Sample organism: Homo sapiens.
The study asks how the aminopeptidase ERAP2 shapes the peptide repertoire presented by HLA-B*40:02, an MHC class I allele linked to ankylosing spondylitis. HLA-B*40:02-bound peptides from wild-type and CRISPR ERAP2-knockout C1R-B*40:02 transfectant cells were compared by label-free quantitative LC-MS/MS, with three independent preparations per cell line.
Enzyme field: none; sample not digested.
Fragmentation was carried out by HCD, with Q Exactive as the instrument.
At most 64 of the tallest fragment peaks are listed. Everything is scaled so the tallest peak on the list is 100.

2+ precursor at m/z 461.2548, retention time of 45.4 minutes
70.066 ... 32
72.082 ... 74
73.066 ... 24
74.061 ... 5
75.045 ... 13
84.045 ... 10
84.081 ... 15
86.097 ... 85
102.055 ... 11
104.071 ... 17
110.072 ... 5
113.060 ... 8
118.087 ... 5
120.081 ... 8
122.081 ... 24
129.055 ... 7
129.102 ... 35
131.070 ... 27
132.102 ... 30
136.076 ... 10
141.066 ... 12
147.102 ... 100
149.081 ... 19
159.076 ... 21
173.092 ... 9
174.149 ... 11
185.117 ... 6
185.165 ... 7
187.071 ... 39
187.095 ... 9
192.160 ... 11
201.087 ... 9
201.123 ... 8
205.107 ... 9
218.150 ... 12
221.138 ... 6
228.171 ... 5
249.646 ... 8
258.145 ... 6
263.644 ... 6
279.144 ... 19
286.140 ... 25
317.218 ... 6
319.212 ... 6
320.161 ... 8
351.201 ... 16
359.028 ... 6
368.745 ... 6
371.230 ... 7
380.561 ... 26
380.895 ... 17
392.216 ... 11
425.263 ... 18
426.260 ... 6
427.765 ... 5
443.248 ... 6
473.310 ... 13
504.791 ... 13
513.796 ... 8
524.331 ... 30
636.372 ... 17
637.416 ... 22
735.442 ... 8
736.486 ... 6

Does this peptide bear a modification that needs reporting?
No, there is none to report.

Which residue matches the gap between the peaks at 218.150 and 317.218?
The separation is 99.068, consistent with valine (V) at residue mass 99.068.

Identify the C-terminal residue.
It is alanine (A).

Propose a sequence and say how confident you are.
GEVYGVVKA (99%)

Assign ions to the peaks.
72.082: V immonium, 187.071: b_2, 286.140: b_3, 159.076: a_2, 636.372: y_6, 84.081: K-NH3 immonium, 473.310: y_5, 218.150: y_2, 102.055: E immonium, 136.076: Y immonium, 84.045: E-H2O immonium, 735.442: y_7, 201.123: y_2-NH3, 320.161: internal-VYG, 258.145: a_3, 317.218: y_3
Likely also present: ADVLVHRL/2 at m/z 461.78, with 132.102: y_1, 425.263: y_3, 524.331: y_4, 637.416: y_5, 736.486: y_6